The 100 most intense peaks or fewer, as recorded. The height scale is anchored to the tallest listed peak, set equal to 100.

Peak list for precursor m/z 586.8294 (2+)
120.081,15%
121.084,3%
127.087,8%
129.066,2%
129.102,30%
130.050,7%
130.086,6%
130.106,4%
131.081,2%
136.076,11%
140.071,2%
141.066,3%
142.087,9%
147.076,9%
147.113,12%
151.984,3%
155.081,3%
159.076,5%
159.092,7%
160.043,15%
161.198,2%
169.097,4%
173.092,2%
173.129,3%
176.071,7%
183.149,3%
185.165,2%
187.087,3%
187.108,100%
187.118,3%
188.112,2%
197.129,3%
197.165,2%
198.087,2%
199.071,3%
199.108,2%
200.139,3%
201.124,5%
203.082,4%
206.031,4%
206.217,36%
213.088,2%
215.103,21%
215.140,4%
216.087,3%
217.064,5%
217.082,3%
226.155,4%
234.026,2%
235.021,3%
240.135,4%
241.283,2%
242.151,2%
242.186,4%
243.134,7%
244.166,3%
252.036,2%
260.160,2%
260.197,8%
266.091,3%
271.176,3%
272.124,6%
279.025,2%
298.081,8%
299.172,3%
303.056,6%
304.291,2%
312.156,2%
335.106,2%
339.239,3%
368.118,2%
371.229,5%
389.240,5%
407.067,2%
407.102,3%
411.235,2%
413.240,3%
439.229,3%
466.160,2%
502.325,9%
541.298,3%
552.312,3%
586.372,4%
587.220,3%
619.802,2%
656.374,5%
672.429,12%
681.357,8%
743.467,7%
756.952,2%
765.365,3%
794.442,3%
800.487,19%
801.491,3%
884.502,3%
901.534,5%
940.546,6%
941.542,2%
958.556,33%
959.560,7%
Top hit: DVGTGAGLLEIK
Probability: 0.99
Mods: none | Monoisotopic mass: 1171.6449 Da | Explained intensity: 53% | Cleavages seen: 9 of 11 | Protein: T-complex protein 1 subunit gamma (CCT3, P49368) | Precursor neutral mass: 1171.644 Da | Residues the ladder does not order: D1-V2, G7-L8
Interpreted peaks: 147.113 y1; 260.197 y2; 389.240 y3; 502.325 y4; 672.429 y6; 743.467 y7; 800.487 y8; 901.534 y9; 958.556 y10; 215.103 b2; 272.124 b3; 129.102 y1-H2O; 130.086 y1-NH3; 242.186 y2-H2O; 371.229 y3-H2O; 884.502 y9-NH3; 940.546 y10-H2O; 187.108 a2; 129.066 int(GA); 131.081 int(GT-CO); 141.066 int(GT-H2O); 159.076 int(GT); 215.140 int(LE-CO); 242.151 int(AGL); 243.134 int(LE); 299.172 int(GAGL); 413.240 int(GLLE); 130.106 y1-H2O M+1; 188.112 a2 M+1; 801.491 y8 M+1; 941.542 y10-H2O M+1; 959.560 y10 M+1

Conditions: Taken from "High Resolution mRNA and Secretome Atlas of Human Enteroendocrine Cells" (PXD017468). Sample source (organism): Homo sapiens. The proteins underwent trypsin digestion. Spectra from Q Exactive HF, fragmentation method HCD.